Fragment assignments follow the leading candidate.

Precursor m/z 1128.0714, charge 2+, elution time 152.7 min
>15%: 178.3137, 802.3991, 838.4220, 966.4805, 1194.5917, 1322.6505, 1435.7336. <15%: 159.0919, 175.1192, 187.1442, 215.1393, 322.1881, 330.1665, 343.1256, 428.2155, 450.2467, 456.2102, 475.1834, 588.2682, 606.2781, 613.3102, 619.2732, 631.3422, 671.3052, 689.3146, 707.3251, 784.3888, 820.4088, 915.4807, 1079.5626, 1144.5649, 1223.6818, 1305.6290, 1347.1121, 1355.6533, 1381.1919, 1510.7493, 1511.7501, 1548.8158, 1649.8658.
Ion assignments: 175.1192 = y1 +R | 322.1881 = y2 +F | 450.2467 = y3 +Q | 613.3102 = y4 +Y | 838.4220 = y6 +PQ | 966.4805 = y7 +Q | 1079.5626 = y8 +L | 1194.5917 = y9 +N(deam) | 1322.6505 = y10 +Q | 1435.7336 = y11 +I | 1548.8158 = y12 +I | 1649.8658 = y13 +T | 215.1393 = b2 +TL | 330.1665 = b3 +D | 606.2781 = b5 +EF | 707.3251 = b6 +T | 820.4088 = b7 +I | 1305.6290 = y10-NH3 | 588.2682 = b5-H2O | 689.3146 = b6-H2O | 802.3991 = b7-H2O | 915.4807 = b8-H2O | 187.1442 = a2
Best match: TLDEFTIIQN(deam)LQPQYQFR
Match probability: 99%
Monoisotopic mass: 2254.1270 Da; Mass error: +0.6 ppm; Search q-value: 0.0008; Protein: Complement C1r subcomponent (C1R, P00736); Measured neutral mass: 2254.128 Da; Order not shown by the fragments: T1-L2, E4-F5, P13-Q14

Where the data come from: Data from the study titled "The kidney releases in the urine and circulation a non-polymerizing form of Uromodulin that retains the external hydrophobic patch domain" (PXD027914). The sample was obtained from Homo sapiens. Recorded for this sample: method: Orbitrap Fusion Lumos, trypsin digest, EThcD. The proteins were cleaved with trypsin. Ions fragmented via HCD.